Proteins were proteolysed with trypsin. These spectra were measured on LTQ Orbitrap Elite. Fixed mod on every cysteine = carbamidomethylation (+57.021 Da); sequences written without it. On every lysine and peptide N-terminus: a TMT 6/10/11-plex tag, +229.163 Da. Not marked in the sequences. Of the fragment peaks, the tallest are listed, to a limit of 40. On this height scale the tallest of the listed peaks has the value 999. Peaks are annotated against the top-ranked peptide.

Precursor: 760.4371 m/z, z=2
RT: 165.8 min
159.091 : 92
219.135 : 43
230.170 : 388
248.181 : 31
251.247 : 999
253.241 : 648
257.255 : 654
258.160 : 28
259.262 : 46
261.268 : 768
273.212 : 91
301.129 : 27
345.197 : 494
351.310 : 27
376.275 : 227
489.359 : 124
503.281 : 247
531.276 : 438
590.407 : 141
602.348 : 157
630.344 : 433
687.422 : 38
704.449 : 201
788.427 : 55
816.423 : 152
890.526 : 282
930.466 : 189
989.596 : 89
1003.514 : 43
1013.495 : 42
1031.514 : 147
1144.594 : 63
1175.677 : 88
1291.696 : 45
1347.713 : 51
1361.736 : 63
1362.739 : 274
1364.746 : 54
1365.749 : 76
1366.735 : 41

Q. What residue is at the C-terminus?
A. Lysine, i.e. K.

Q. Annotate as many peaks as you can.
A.
376.28,y1+ +K
489.36,y2+ +L
590.41,y3+ +T
704.45,y4+ +N
890.53,y5+ +W
989.60,y6+ +V
1175.68,y7+ +W
345.20,b1+ +D
531.28,b2+ +W
630.34,b3+ +V
816.42,b4+ +W
930.47,b5+ +N
1031.51,b6+ +T
1144.59,b7+ +L
687.42,y4-NH3+
1013.50,b6-H2O+
503.28,a2+
602.35,a3+
788.43,a4+
1003.51,a6+
301.13,internal WN
159.09,Imm-W
230.17,whole tag

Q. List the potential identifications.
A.
- DWVWNTLK (confident)

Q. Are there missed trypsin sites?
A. Zero missed sites.

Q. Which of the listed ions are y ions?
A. y1, y2, y3, y4, y5, y6 and y7.